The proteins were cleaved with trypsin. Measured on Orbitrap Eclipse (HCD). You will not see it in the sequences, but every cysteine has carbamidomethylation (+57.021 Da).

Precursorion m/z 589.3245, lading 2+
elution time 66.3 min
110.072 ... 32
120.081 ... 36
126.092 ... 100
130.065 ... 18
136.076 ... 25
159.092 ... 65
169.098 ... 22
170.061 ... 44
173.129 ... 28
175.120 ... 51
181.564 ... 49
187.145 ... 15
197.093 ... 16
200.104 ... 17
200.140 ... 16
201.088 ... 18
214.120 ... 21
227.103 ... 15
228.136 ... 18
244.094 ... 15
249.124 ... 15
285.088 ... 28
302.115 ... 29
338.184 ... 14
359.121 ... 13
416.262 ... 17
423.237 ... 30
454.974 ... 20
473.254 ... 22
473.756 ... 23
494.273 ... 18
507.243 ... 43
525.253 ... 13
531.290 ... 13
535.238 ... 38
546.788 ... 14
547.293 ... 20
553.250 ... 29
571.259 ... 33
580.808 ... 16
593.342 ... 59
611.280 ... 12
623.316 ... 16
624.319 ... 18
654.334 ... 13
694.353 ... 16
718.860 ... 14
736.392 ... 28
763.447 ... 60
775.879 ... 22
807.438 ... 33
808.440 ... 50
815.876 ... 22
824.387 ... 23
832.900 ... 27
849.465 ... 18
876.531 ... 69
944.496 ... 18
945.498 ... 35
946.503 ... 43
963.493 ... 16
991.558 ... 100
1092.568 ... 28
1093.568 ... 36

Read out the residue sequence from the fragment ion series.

Converting the precursor at m/z 589.3245 (2+) to neutral mass gives 1176.634 Da.

Take water plus a proton (19.018) as the start and read the y series from the C-terminus:
y1 175.120: +156.102 = R
y3 423.237: +248.117 = maybe F + T; order not shown
y? 593.342: +170.105 = maybe A + V, or G + L/I; order not shown
y? 763.447: +170.105 = maybe A + V, or G + L/I; order not shown
y? 876.531: +113.084 = L/I
y? 991.558: +115.027 = D
The whole peptide (MH+) lies 186.08 above the last y ion, matching W

What the steps support is WDL<gap 170.105><gap 170.105><gap 248.117>R; they leave the rest open. I and L are not distinguished.

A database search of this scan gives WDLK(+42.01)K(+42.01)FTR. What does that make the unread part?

- K(+42.01): calculated 170.106, observed 170.105
- K(+42.01): calculated 170.106, observed 170.105
- FT: calculated 248.116, observed 248.117
Calculated mass 1176.629 Da; observed 1176.634 Da.

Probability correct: 90%
Peak labels: y7+ at 991.558; immonium K(ac)-NH3 at 126.092; y6+ at 876.531; immonium W at 159.092; y5+ at 763.447; y4+ at 593.342; y1+ at 175.120; immonium F at 120.081; y3+ at 423.237; b2+ at 302.115; precursor-NH3++ at 580.808